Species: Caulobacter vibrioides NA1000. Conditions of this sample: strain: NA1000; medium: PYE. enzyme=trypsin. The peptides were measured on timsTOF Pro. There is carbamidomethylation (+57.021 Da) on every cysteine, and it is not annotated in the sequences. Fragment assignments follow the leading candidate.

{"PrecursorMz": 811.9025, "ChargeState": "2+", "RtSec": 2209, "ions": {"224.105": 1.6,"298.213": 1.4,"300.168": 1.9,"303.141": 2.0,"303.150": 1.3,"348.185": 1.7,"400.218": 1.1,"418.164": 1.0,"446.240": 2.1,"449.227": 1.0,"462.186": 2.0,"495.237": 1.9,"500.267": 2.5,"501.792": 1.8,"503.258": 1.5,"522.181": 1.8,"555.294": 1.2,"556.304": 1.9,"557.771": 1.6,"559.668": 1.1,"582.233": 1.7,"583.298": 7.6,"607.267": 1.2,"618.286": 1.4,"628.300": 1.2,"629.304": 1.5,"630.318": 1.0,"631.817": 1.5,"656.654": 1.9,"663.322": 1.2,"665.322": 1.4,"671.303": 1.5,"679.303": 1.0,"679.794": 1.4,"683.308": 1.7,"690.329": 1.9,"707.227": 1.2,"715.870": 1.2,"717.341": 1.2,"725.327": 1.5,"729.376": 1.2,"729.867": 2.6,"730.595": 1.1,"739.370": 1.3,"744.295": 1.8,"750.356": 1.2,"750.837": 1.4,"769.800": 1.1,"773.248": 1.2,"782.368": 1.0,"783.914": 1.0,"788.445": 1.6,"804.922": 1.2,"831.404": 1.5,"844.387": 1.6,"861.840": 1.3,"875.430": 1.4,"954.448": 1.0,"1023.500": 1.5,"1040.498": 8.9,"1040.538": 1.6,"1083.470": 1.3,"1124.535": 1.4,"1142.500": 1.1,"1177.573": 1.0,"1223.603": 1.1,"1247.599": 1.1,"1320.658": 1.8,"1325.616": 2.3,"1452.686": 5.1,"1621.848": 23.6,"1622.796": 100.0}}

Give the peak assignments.
m/z 303.141: y2+
m/z 628.300: y5+
m/z 844.387: y7+
m/z 1040.498: y9+
m/z 1177.573: y10+
m/z 1452.686: y12+
m/z 446.240: b4+
m/z 583.298: b5+
m/z 1124.535: b10+
m/z 1320.658: b12+
m/z 729.376: b13++
m/z 725.327: y6-H2O+
m/z 663.322: b6-NH3+
m/z 1622.796: parent+

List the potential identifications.
AVQFHPVTDEPVHF
P(correct): 99%

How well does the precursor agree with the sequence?
theoretical_mz=811.9017; error=+1.0 ppm.